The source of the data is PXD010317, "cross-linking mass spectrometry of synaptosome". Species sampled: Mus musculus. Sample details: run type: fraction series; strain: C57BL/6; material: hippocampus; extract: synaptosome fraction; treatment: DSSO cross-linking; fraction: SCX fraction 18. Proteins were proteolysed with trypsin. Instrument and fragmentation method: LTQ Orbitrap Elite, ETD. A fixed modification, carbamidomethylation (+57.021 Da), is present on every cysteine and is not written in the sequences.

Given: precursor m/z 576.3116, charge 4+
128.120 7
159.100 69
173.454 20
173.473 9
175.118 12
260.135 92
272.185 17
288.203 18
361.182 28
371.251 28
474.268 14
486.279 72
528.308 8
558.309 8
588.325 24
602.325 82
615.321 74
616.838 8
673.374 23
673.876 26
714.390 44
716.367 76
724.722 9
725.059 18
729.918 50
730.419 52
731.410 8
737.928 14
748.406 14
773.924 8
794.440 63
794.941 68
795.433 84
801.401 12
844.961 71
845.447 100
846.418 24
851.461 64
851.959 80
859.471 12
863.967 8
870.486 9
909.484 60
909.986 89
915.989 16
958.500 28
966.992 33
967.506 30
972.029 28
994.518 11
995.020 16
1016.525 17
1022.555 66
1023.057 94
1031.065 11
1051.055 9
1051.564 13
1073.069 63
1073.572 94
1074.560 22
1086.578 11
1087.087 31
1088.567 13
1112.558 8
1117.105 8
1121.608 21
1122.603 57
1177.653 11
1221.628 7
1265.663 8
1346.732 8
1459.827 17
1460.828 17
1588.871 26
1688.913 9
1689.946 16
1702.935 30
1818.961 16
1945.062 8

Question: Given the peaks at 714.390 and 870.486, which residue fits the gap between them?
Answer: For a gap of 156.096, the match is arginine (R), with residue mass 156.101.

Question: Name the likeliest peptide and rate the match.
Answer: NQTLQNEILGHAPRVEDVLR
Certainty: very high
Runners-up: none found

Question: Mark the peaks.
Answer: c(19)^2+ M+1 at 1073.57, z(18)^2+ M+1 at 1023.06, c(2) at 260.14, c(16)^2+ M+1 at 909.99, c(14)^2+ at 795.43, c(5) at 602.33, z(15)^2+ M+1 at 851.96, c(6) at 716.37, z(5) at 615.32, z(4) at 486.28, c(15)^2+ at 844.96, z(1) at 159.10, z(14)^2+ M+1 at 794.94, z(18)^2+ at 1022.56, z(15)^2+ at 851.46, z(14)^2+ at 794.44, c(19)^2+ at 1073.07, c(16)^2+ at 909.48, z(13)^2+ M+1 at 730.42, z(13)^2+ at 729.92, z(6) at 714.39, c(17)^2+ at 966.99, z(17)^2+ at 972.03, c(3) at 361.18, z(3) at 371.25, c(8) at 958.50, z(12)^2+ M+1 at 673.88, z(14)+H at 1588.87, z(10)^2+ at 588.33, z(12)^2+ at 673.37, y(2) at 288.20, z(19)^3+ M+1 at 725.06, z(13)+H M+1 at 1460.83, z(13)+H at 1459.83, c(18)^2+ at 1016.53, z(2) at 272.19, c(4) at 474.27, y(1) at 175.12, z(19)^2+ at 1086.58, z(19)^3+ at 724.72, z(7) at 870.49, c(15) at 1688.91, c(11) at 1265.66, z(11)^2+ at 616.84